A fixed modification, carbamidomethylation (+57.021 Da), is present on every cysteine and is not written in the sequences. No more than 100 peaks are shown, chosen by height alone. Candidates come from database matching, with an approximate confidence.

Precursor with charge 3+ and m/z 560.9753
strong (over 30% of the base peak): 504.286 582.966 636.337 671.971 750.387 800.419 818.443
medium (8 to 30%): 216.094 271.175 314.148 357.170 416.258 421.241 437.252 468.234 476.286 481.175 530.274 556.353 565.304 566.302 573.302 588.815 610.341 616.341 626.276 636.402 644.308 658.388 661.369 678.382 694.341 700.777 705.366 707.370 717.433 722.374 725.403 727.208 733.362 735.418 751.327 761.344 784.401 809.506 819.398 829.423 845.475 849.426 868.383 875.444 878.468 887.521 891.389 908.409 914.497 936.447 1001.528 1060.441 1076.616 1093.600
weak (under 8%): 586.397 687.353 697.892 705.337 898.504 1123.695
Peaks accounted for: 437.25 -> y3 +YVR; 565.30 -> y4 +Q; 636.34 -> y5 +A; 750.39 -> y6 +N; 216.09 -> b2 +NT; 705.37 -> b6; 818.44 -> b7 +L; 733.36 -> y6-NH3; 573.30 -> b5-NH3; 687.35 -> b6-H2O; 800.42 -> b7-H2O; 914.50 -> b8-NH3; 314.15 -> NAQ internal; 476.29 -> TVKF internal
Call: NTVKFDLLNAQYVR
Conf.: fairly confident
Error: +2.7 ppm | Share of listed intensity explained: 37% | Bond coverage: 7 of 13 | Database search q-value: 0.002 | Protein: Surface antigen (SAMN05444388_101477, A0A1M5GMC7) | Residues the ladder does not order: N1-T2, V3-D6, Y12-R14

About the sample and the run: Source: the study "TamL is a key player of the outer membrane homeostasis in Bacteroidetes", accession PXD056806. Source organism: Flavobacterium johnsoniae. Recorded for this sample: medium: CYE medium. Digestion of the proteins employed trypsin. Analysis was carried out on timsTOF Pro.